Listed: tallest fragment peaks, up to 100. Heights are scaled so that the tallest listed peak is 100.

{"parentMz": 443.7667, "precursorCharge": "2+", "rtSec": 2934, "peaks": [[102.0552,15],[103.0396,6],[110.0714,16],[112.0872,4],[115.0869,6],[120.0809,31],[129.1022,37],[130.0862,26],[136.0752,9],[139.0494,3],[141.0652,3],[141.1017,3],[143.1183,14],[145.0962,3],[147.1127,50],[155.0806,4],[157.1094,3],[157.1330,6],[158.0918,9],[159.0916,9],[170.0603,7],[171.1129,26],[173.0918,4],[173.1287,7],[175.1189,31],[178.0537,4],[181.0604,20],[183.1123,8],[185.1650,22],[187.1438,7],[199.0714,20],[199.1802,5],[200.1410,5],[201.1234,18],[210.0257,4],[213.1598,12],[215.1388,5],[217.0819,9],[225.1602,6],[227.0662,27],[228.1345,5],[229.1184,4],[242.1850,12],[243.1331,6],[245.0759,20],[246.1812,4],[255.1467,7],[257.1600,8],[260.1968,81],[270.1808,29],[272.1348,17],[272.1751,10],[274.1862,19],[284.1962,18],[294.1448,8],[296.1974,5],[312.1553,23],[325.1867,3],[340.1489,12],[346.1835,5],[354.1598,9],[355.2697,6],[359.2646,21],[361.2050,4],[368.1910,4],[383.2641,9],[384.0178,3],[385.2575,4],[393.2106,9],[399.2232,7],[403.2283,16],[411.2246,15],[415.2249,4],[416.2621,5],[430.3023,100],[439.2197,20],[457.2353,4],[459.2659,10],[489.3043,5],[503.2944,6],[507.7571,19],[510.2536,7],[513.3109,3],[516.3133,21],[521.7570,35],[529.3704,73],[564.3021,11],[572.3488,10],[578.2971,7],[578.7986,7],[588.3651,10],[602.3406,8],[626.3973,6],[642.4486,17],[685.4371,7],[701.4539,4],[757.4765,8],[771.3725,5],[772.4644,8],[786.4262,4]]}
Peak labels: y1 (147.11), y2 (260.20), y3 (359.26), y4 (430.30), y5 (529.37), y6 (642.45), y7 (757.48), b2 (245.08), y1-H2O (129.10), y1-NH3 (130.09), y2-H2O (242.19), b2-H2O (227.07), b3-H2O (340.15), b4-H2O (439.22), b5-H2O (510.25), a1 (102.06), a2 (217.08), internal VAV (270.18), internal IVA (284.20), internal IVAV (383.26), internal DIVA (399.22)
Sequence: EDIVAVLK (99%)
Calculated monoisotopic mass: 885.5171 Da
Explained intensity: 45%
Bond coverage: 7 of 7
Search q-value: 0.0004
Neutral mass: 885.519 Da
Order taken from the database: none

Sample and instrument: Enzyme: trypsin.